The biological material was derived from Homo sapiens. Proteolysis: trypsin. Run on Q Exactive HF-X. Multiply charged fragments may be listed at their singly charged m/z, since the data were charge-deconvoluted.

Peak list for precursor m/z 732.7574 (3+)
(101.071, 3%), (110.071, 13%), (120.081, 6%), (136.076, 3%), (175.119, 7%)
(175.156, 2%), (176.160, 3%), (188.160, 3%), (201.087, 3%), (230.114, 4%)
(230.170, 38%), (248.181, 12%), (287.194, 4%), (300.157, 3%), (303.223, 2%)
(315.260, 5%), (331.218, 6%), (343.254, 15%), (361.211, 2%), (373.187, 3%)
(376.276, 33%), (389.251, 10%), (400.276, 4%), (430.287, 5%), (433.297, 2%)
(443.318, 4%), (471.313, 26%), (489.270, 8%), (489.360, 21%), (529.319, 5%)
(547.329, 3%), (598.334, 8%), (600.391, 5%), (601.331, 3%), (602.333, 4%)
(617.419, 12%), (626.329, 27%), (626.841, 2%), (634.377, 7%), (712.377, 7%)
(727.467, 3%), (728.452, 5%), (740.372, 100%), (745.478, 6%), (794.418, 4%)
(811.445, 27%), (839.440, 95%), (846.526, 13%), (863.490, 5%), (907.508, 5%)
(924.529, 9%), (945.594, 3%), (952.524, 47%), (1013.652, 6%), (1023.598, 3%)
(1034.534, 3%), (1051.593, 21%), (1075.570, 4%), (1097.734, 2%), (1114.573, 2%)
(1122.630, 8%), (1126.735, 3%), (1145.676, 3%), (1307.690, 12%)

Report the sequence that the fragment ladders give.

Precursor: m/z 732.7574; charge: 3+; neutral mass: 2195.250 Da.

y ladder, read from the C-terminal end, beginning with water plus a proton (19.018):
y1 376.276: +357.258 = K(+229.16)
y2 489.360: +113.084 = L/I
y3 617.419: +128.059 = Q
y4 745.478: +128.059 = Q
y5 846.526: +101.048 = T
y6 945.594: +99.068 = V
y8 1145.676: +200.082 = a gap (could be A + E, in either order)
Intact peptide (MH+) less the final y ion: 1050.58 = a gap that this step does not resolve

b series, N-terminal end first, starting from the mass of a proton (1.007):
b1 361.211: +360.204 = M with the terminal +229.16
b2 489.270: +128.059 = Q
b3 626.329: +137.059 = H
b4 740.372: +114.043 = N
b5 839.440: +99.068 = V
b6 952.524: +113.084 = L/I
b7 1051.593: +99.069 = V
b8 1122.630: +71.037 = A

Across the two ladders, b 1122.630 to the complement of y 945.594: 129.04 = E

Match: (tmt)-MQHNVLVAEVTQQLK(tmt), calculated mass 2195.250 Da. The steps do not tell L from I, so the letters chosen there are not shown by the ladders.

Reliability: 99%
Ion assignments: imm(Q) 101.071; imm(H) 110.071; internal AE 201.087; internal TQ 230.114; whole tag 230.170; internal VAE 300.157; b1 361.211; y1 376.276; b2 489.270; y2 489.360; a3 598.334; y3-NH3 600.391; y3 617.419; b3 626.329; a4 712.377; y4-H2O 727.467; y4-NH3 728.452; b4 740.372; y4 745.478; a5 811.445; b5 839.440; y5 846.526; a6 924.529; y6 945.594; b6 952.524; a7 1023.598; b7 1051.593; b8 1122.630; y8 1145.676